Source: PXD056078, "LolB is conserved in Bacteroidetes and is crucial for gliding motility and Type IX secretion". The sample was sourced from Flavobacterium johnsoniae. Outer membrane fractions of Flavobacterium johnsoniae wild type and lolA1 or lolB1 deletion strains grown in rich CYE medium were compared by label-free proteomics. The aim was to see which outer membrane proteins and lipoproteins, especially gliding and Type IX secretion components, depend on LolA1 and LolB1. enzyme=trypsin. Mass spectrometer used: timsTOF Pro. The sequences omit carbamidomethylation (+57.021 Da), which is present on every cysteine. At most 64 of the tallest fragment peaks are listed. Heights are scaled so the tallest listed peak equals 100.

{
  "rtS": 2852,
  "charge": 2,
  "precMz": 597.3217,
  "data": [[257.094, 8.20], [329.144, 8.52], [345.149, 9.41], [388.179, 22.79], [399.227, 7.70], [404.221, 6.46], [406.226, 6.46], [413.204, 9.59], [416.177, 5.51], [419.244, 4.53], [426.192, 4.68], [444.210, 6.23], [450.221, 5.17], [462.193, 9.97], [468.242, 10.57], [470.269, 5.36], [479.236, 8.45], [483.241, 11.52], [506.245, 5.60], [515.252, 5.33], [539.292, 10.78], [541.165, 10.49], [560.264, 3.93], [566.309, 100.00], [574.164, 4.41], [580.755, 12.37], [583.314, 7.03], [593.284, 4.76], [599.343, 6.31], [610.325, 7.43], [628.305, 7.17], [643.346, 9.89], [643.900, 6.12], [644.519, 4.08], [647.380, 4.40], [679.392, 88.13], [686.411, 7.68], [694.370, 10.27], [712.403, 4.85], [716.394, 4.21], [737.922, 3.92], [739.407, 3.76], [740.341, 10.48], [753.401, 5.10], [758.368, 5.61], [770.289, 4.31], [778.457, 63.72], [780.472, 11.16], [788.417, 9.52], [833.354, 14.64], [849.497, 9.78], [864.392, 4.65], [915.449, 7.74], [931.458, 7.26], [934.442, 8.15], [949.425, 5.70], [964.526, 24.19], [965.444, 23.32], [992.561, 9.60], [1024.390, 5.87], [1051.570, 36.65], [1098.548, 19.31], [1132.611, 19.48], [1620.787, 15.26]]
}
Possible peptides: {"AASDAVLPFFR": "very high"}
Elemental formula: C56H84N14O15
Calculated monoisotopic mass: 1192.6241 Da
Mass error: +4.0 ppm
Explained intensity: 38%
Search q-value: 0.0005
Taxon: Flavobacterium johnsoniae
Observed mass: 1192.629 Da
Termini: one end was not made by the enzyme
Peak assignments: int(DAVL) (399.227), b5 (416.177), y4 (566.309), b7-18 (610.325), y5 (679.392), y6 (778.457), y7 (849.497), y8 (964.526)